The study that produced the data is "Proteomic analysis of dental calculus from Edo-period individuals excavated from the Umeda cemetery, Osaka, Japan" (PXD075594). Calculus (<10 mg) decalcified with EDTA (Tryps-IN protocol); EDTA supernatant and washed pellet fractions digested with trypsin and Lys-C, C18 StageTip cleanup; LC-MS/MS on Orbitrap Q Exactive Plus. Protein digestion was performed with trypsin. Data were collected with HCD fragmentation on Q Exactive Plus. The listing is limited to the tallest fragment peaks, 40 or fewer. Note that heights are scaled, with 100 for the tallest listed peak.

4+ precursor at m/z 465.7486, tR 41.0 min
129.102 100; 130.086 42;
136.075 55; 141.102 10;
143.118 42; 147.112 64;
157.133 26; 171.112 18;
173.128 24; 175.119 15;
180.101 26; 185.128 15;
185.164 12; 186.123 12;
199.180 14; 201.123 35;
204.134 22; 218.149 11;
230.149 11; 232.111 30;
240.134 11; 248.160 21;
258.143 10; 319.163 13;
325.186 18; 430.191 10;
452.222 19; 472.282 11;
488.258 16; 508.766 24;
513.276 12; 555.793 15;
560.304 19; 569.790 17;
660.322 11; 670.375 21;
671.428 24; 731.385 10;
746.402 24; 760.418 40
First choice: TKDGHHVQLLANVQDGK (confidence 0.90)
Formula: C79H130N26O26 | Monoisotopic mass: 1858.9650 Da | Precursor error: +0.2 ppm | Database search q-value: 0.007 | Neutral mass: 1858.965 Da
Interpreted peaks: 129.102: y1-H2O; 130.086: y1-NH3; 147.112: y1; 186.123: y2-H2O; 204.134: y2; 230.149: b2; 319.163: y3; 430.191: y4-NH3; 452.222: b8²⁺; 508.766: b9²⁺